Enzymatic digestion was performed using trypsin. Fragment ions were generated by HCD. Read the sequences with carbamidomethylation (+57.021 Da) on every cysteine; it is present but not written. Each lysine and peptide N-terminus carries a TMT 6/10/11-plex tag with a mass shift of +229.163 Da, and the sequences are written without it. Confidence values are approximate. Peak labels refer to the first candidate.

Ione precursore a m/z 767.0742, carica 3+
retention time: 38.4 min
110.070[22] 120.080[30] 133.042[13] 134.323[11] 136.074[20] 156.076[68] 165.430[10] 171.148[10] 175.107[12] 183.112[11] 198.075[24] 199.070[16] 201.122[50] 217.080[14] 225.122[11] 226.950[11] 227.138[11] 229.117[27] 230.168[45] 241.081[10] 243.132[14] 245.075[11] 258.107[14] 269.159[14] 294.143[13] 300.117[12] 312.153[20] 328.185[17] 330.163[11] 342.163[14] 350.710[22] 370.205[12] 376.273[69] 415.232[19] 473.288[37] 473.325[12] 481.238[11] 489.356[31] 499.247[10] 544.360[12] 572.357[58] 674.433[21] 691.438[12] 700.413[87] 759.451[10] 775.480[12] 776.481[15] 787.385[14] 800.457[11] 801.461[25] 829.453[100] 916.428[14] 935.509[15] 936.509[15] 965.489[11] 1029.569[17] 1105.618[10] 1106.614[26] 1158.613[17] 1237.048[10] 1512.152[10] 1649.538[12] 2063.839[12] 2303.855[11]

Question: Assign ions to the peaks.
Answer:
y(1)+ 156.076
y(2)+ 269.159
y(3)+ 370.205
y(4)+ 499.247
b(3)+ 473.288
b(4)+ 572.357
b(5)+ 700.413
b(6)+ 829.453
b(8)+ 1029.569
b(9)+ 1158.613
y(4)-H2O+ 481.238
a(4)+ 544.360
a(6)+ 801.461
ELS-H2O internal 312.153
ELS internal 330.163
immonium H 110.070
whole tag 230.168

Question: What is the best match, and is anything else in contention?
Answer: VGSVQELSELSETVLETLH
Chance of being right: 99%